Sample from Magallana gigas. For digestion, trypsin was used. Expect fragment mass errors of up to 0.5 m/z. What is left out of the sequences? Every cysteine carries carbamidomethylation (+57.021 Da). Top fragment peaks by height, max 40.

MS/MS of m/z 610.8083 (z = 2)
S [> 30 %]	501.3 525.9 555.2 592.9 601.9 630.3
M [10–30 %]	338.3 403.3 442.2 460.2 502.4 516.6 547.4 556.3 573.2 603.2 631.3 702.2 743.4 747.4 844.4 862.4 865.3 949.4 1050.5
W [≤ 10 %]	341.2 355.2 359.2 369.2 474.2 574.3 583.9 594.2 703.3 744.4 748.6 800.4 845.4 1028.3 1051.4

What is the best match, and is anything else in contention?
AVTSDGSSILDR
How sure: confident, 99%
Runners-up: none

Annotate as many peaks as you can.
403.3: y3
603.2: y5
747.4: y7
862.4: y8
949.4: y9
1050.5: y10
525.9: y10²⁺
359.2: b4
474.2: b5
844.4: y8-H2O
341.2: b4-H2O
800.4: b9-H2O
601.9: precursor-H2O²⁺
748.6: y7 iso1
1051.4: y10 iso1

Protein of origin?
COP9 signalosome complex subunit 4 (CGI_10019314, K1R3V8), residues 293 to 304 (not unique: other genes encoding it, 1).

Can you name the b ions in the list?
b4 and b5.